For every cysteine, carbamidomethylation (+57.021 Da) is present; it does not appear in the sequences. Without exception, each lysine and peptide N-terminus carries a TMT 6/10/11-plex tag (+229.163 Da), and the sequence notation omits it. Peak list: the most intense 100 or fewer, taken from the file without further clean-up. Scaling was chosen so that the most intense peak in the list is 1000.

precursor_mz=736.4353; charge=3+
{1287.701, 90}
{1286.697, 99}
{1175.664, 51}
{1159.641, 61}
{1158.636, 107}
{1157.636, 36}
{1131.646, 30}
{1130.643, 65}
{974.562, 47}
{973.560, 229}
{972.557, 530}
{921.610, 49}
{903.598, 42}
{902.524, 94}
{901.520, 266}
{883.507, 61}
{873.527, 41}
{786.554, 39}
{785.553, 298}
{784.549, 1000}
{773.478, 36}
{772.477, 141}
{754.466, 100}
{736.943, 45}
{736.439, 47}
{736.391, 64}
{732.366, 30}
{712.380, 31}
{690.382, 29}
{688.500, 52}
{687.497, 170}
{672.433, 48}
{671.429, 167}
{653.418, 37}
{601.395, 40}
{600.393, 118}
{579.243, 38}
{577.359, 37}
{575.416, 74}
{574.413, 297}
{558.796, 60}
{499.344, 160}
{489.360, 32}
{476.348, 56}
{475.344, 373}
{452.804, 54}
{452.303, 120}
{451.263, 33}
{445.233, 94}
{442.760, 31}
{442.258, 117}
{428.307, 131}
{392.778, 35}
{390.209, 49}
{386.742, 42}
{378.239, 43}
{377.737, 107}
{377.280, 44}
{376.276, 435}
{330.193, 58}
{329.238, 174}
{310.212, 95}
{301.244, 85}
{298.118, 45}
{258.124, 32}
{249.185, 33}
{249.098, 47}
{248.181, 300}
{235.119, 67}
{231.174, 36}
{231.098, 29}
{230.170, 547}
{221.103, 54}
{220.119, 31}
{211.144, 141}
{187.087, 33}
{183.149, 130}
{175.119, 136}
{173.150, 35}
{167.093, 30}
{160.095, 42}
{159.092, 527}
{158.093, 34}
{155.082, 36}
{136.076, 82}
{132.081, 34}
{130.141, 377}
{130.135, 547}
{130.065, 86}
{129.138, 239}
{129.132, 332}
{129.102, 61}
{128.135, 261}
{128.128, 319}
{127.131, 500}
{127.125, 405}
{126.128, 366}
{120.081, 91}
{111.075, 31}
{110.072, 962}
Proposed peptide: VVATATEAWQHPLVVK [0.99]
Modified residues: only the fixed ones
Formula: C97[13C]8H169N23[15N]2O26
Precursor mass error: -1.8 ppm
Explained intensity: 83%
Bonds covered: 15 of 15
Neutral mass: 2206.284 Da
Order not shown by the fragments: none
Peak labels: 110.072 (H immonium), 111.075 (H immonium isotope), 126.128 (tag reporter), 127.125 (tag reporter), 127.131 (tag reporter), 128.128 (tag reporter), 128.135 (tag reporter), 129.132 (tag reporter), 129.138 (tag reporter), 130.135 (tag reporter), 130.141 (tag reporter), 159.092 (W immonium), 160.095 (W immonium isotope), 183.149 (int PL-CO), 211.144 (int PL), 230.170 (intact tag), 231.098 (int TE), 231.174 (intact tag isotope), 235.119 (int HP), 258.124 (int AW), 301.244 (a1), 310.212 (int PLV), 329.238 (b1), 376.276 (y1), 377.280 (y1 isotope), 392.778 (y5++), 428.307 (b2), 475.344 (y2), 476.348 (y2 isotope), 499.344 (b3), 574.413 (y3), 575.416 (y3 isotope), 600.393 (b4), 601.395 (b4 isotope), 653.418 (b5-H2O), 671.429 (b5), 672.433 (b5 isotope), 687.497 (y4), 688.500 (y4 isotope), 712.380 (b11++), 736.439 (precursor+++), 754.466 (b6-H2O), 772.477 (b6), 773.478 (b6 isotope), 784.549 (y5), 785.553 (y5 isotope), 786.554 (y5 2nd isotope), 873.527 (a7), 883.507 (b7-H2O), 901.520 (b7), 902.524 (b7 isotope), 921.610 (y6), 972.557 (b8), 973.560 (b8 isotope), 974.562 (b8 2nd isotope), 1130.643 (a9), 1131.646 (a9 isotope), 1158.636 (b9), 1159.641 (b9 isotope), 1286.697 (b10), 1287.701 (b10 isotope)

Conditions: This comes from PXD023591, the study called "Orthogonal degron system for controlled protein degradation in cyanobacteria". The sample under study is from Synechococcus elongatus PCC 7942 = FACHB-805. Recorded for this sample: strain: PCC 7942; method: TMT labelling, nanoLC-MS/MS Q Exactive HF-X, HCD DDA; mixed conditions: uninduced, 2 h induced, 4 h induced degron system (3 replicates each). Enzyme: trypsin.